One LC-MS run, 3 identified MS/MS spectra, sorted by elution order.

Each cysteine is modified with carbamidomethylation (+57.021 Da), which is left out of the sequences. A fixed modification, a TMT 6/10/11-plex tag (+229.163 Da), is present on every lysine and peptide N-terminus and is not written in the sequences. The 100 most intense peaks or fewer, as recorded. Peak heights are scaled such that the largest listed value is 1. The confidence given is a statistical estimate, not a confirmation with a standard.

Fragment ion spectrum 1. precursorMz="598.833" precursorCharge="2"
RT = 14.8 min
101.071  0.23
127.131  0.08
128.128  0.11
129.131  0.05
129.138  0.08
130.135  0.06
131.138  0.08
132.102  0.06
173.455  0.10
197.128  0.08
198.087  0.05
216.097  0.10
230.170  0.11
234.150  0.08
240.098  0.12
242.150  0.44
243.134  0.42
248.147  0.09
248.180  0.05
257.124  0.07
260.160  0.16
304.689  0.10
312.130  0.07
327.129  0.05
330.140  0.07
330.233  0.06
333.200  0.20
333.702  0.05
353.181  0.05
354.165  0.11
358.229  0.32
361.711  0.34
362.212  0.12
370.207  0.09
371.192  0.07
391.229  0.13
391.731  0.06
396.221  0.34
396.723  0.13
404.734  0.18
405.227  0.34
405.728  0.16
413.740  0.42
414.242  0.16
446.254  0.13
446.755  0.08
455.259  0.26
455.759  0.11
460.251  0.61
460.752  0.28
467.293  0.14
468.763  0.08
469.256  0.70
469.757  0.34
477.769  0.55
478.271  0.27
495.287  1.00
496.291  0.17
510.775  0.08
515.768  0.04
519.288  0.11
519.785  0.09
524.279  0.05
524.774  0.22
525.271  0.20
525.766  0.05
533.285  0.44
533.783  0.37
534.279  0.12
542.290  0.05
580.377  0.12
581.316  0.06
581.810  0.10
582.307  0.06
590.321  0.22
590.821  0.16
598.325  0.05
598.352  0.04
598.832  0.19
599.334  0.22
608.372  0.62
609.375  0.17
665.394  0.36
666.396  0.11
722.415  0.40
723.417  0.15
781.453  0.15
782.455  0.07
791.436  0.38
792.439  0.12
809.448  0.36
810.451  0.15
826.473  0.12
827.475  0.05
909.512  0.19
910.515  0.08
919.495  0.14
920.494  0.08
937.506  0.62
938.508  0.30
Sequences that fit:
* QHLGGSQQL, almost certain
Peak annotations:
101.071,immonium Q
127.131,reporter ion
128.128,reporter ion
129.131,reporter ion
129.138,reporter ion
130.135,reporter ion
131.138,reporter ion
132.102,y1
198.087,int(SQ-H2O)
216.097,int(SQ)
230.170,tag ion
242.150,y2-H2O
243.134,y2-NH3
257.124,int(QQ)
260.160,y2
330.140,int(GGSQ)
330.233,a1
333.200,b4++
333.702,b4++ iso1
358.229,b1
361.711,b5++
362.212,b5++ iso1
370.207,y3-H2O
371.192,y3-NH3
396.221,b6-H2O++
396.723,b6-H2O++ iso1
405.227,b6++
405.728,b6++ iso1
460.251,b7-H2O++
460.752,b7-H2O++ iso1
467.293,a2
469.256,b7++
469.757,b7++ iso1
495.287,b2
496.291,b2 iso1
524.279,b8-H2O++
524.774,b8-NH3++
525.271,b8-NH3++ iso1
533.285,b8++
533.783,b8++ iso1
580.377,a3
590.321,p-NH3++
590.821,p-NH3++ iso1
598.832,p++
599.334,p++ iso1
608.372,b3
609.375,b3 iso1
665.394,b4
666.396,b4 iso1
722.415,b5
723.417,b5 iso1
781.453,a6
782.455,a6 iso1
791.436,b6-H2O
792.439,b6-H2O iso1
809.448,b6
810.451,b6 iso1
909.512,a7
910.515,a7 iso1
919.495,b7-H2O
920.494,b7-H2O iso1
937.506,b7
938.508,b7 iso1

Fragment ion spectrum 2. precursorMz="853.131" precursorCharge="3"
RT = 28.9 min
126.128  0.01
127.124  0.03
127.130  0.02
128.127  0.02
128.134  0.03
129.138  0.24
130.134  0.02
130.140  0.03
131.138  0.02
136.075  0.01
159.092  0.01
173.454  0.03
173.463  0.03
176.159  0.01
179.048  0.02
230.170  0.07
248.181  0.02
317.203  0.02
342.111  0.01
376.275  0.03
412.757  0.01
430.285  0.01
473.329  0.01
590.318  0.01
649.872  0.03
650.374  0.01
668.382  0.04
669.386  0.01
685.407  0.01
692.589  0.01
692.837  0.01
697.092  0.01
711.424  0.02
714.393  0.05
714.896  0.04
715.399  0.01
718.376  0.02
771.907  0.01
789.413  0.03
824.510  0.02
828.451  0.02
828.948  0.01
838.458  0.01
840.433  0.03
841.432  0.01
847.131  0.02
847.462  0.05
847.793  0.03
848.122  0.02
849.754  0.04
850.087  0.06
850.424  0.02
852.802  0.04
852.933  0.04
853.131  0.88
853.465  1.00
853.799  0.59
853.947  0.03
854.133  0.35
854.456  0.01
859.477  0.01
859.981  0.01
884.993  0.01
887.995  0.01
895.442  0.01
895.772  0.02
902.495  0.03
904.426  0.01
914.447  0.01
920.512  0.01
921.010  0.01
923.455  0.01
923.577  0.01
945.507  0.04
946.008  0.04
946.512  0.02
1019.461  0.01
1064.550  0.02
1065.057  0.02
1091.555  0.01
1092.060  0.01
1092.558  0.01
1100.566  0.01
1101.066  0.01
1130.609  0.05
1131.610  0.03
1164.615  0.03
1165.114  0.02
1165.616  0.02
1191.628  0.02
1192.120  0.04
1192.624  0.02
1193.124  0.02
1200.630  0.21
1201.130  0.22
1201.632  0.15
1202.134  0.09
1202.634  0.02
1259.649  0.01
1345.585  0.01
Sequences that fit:
* SLCQAILDETKGDYEK, almost certain
Peak annotations:
126.128,reporter ion
127.124,reporter ion
127.130,reporter ion
128.127,reporter ion
128.134,reporter ion
129.138,reporter ion
130.134,reporter ion
130.140,reporter ion
131.138,reporter ion
136.075,immonium Y
230.170,tag ion
317.203,b1
376.275,y1
430.285,b2
590.318,b3
649.872,y7++
650.374,y3-H2O
668.382,y3
669.386,y3 iso1
714.393,y8++
714.896,y8++ iso1
715.399,y8++ iso2
718.376,b4
771.907,y9++
789.413,b5
828.451,y10++
828.948,y10++ iso1
840.433,y5
841.432,y5 iso1
847.131,p-H2O+++
847.462,p-NH3+++
847.793,p-NH3+++ iso1
848.122,p-NH3+++ iso2
853.131,p+++
853.465,p+++ iso1
853.799,p+++ iso2
854.133,p+++ iso3
859.477,b11++
859.981,b11++ iso1
884.993,y11++
887.995,b12++
902.495,b6
920.512,y12++
921.010,y12++ iso1
945.507,b13++
946.008,b13++ iso1
946.512,b13++ iso2
1064.550,y14++
1065.057,y14++ iso1
1091.555,b15++
1092.060,b15++ iso1
1092.558,b15++ iso2
1130.609,b8
1131.610,b8 iso1
1259.649,b9

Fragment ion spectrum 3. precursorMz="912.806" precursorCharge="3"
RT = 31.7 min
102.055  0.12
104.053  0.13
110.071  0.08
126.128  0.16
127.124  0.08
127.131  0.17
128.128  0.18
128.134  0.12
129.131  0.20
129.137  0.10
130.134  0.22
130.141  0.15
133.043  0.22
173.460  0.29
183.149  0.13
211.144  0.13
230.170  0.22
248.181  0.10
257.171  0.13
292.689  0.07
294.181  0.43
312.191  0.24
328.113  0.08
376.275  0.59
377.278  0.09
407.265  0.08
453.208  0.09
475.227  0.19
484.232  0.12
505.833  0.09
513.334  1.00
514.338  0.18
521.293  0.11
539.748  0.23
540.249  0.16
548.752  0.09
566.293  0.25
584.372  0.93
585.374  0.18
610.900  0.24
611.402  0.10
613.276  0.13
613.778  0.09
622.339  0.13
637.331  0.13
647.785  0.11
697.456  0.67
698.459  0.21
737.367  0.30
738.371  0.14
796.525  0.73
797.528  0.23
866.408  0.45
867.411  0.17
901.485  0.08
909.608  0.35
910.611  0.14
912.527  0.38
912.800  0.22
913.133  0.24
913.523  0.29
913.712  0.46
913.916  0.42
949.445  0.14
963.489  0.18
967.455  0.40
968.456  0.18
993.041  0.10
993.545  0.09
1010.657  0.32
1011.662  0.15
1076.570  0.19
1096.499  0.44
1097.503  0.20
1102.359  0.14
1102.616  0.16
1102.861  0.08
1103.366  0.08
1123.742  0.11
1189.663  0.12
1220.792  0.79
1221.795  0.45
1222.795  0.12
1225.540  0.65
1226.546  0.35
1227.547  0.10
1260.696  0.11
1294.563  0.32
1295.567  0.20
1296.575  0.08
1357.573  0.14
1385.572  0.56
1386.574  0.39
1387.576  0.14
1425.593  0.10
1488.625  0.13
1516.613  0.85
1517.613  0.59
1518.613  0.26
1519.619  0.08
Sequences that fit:
* GYATDETEECMPLTIVLAHK, almost certain
Peak annotations:
102.055,immonium E
104.053,immonium M
110.071,immonium H
126.128,reporter ion
127.124,reporter ion
127.131,reporter ion
128.128,reporter ion
128.134,reporter ion
129.131,reporter ion
129.137,reporter ion
130.134,reporter ion
130.141,reporter ion
133.043,immonium C(cam)
183.149,int(PL-CO)
211.144,int(PL)
230.170,tag ion
257.171,y2++
292.689,y3++
294.181,int(PLT-H2O)
312.191,int(PLT)
376.275,y1
377.278,y1 iso1
505.833,y7++
513.334,y2
514.338,y2 iso1
521.293,b3
584.372,y3
585.374,y3 iso1
610.900,y9++
611.402,y9++ iso1
622.339,b4
697.456,y4
698.459,y4 iso1
737.367,b5
738.371,b5 iso1
796.525,y5
797.528,y5 iso1
866.408,b6
867.411,b6 iso1
909.608,y6
910.611,y6 iso1
912.800,p+++
913.133,p+++ iso1
949.445,b7-H2O
967.455,b7
968.456,b7 iso1
1010.657,y7
1011.662,y7 iso1
1096.499,b8
1097.503,b8 iso1
1123.742,y8
1220.792,y9
1221.795,y9 iso1
1222.795,y9 iso2
1225.540,b9
1226.546,b9 iso1
1227.547,b9 iso2
1357.573,a10
1385.572,b10
1386.574,b10 iso1
1387.576,b10 iso2
1488.625,a11
1516.613,b11
1517.613,b11 iso1
1518.613,b11 iso2
1519.619,b11 iso3

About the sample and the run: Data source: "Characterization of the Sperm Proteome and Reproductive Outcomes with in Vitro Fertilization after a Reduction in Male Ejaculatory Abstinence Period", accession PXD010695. This one is from Homo sapiens. Sample conditions: material: sperm from semen; clinical group: normal. Protease used: trypsin. Fragment spectra were generated by HCD and measured on Orbitrap Fusion.